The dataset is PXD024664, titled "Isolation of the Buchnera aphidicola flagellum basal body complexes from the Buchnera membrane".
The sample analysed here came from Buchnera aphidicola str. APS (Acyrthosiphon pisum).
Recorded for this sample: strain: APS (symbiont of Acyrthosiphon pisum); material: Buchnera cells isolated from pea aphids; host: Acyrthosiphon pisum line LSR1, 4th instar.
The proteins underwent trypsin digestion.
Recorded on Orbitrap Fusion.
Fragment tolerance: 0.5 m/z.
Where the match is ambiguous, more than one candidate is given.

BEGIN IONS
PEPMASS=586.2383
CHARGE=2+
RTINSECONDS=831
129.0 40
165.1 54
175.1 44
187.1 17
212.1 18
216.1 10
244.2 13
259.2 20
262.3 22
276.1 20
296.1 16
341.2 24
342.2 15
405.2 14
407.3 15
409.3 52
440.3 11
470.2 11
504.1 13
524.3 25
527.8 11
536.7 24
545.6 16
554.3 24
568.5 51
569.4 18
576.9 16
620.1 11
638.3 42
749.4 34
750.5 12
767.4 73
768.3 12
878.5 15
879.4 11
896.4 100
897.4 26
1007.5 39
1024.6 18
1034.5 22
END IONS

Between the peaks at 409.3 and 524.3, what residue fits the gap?
A difference of 115.0 is observed; it matches aspartate (D), residue mass 115.0.

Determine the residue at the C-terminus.
R = arginine.

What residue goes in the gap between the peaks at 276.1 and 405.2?
A gap of 129.1 fits glutamate (E), residue mass 129.0.

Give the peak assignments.
y1 +R 175.1
y2 +S 262.3
y3 +F 409.3
y4 +D 524.3
y5 +N 638.3
y6 +E 767.4
y7 +E 896.4
y8 +Q 1024.6
b2 +M[+15.9949]Q 276.1
b3 +E 405.2
y2-H2O 244.2
y7-H2O 878.5
y8-NH3 1007.5
b2-NH3 259.2
y6 iso1 768.3
y7 iso1 897.4

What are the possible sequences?
M[+15.9949]QEENDFSR
Conf.: 0.99

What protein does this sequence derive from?
Aspartate-semialdehyde dehydrogenase (asd, P57523), residues 22 to 30.